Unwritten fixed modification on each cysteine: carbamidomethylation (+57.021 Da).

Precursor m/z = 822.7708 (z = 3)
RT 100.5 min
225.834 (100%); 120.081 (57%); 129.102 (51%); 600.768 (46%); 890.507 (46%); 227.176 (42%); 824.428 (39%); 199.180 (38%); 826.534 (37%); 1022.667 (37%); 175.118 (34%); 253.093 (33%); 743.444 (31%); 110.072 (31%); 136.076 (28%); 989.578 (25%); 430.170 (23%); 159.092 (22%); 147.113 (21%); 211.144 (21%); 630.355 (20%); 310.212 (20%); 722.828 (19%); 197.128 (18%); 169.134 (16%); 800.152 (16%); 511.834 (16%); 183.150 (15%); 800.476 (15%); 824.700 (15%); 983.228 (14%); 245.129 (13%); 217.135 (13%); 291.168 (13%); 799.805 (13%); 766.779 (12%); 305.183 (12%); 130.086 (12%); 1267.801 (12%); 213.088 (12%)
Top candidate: DHPQDHELIDPFPVPLVIIGSK
Posterior probability: 90%
Modified residues: none | Calculated mass: 2465.2955 Da | Bonds covered: 7 of 21 | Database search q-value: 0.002 | Taxon: Homo sapiens | Residues the ladder does not order: D1-H2, P3-E7, L8-D10, P11-F12, P13-V14, P15-I19, G20-S21
Fragment matches: 110.072 is imm H, 120.081 is imm F, 129.102 is y1-H2O, 130.086 is y1-NH3, 147.113 is y1, 253.093 is b2, 291.168 is y3, 310.212 is int VPL, 430.170 is b7²⁺, 511.834 is y10²⁺, 600.768 is b10²⁺, 722.828 is b12²⁺, 826.534 is y8, 1022.667 is y10

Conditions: Sample organism: Homo sapiens. Sample details: strain: Expi293F; material: purified recombinant PBAF complex bound to acetylated nucleosome; treatment: DSS cross-linking with ADP-BeF3. Enzyme: trypsin. The instrument in this experiment was Q Exactive; ions were fragmented by HCD.